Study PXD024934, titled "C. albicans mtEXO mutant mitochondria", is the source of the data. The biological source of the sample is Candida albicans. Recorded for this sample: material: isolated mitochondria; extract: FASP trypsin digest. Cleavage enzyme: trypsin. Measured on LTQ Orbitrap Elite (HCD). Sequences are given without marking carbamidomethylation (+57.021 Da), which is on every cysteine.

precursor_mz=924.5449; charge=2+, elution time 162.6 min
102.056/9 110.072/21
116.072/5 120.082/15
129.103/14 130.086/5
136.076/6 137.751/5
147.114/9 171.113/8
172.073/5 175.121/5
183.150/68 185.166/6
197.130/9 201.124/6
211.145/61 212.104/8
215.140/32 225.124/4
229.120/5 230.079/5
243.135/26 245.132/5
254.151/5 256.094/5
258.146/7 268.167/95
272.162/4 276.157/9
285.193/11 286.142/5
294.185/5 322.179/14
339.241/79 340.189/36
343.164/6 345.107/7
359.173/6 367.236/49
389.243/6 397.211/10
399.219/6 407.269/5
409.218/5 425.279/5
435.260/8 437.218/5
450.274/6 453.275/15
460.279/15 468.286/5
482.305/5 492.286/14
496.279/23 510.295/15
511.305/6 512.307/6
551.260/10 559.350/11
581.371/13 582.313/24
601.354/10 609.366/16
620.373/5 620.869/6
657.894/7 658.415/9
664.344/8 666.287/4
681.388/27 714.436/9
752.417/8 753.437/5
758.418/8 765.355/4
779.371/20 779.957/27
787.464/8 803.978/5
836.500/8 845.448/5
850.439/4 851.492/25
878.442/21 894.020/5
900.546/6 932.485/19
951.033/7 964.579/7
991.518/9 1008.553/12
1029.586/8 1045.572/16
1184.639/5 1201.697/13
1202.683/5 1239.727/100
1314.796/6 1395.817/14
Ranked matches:
1. ELPLGVPLEIEVVAIEK [99%]
Mods: none; Elemental formula: C86H146N18O26; Calculated mass: 1847.0656 Da; Mass error: +5.2 ppm; Explained intensity: 46%; Neutral mass: 1847.075 Da
Fragment annotation: a1 at 102.06; y1-H2O at 129.10; y1-NH3 at 130.09; y1 at 147.11; a2 at 215.14; b2-H2O at 225.12; b2 at 243.14; int. GVP at 254.15; y2-H2O at 258.15; int. PLG at 268.17; y2 at 276.16; b3-H2O at 322.18; b3 at 340.19; int. PLGV at 367.24; y3 at 389.24; a4 at 425.28; b4-H2O at 435.26; b4 at 453.28; y4 at 460.28; b5-H2O at 492.29; b5 at 510.30; y5 at 559.35; a6 at 581.37; int. PLEIE at 582.31; b6 at 609.37; y11++ at 620.37; y11++ M+1 at 620.87; y6 at 658.42; int. PLEIEV at 681.39; y7 at 787.46; y8 at 900.55; y9 at 1029.59; y11 at 1239.73; y13 at 1395.82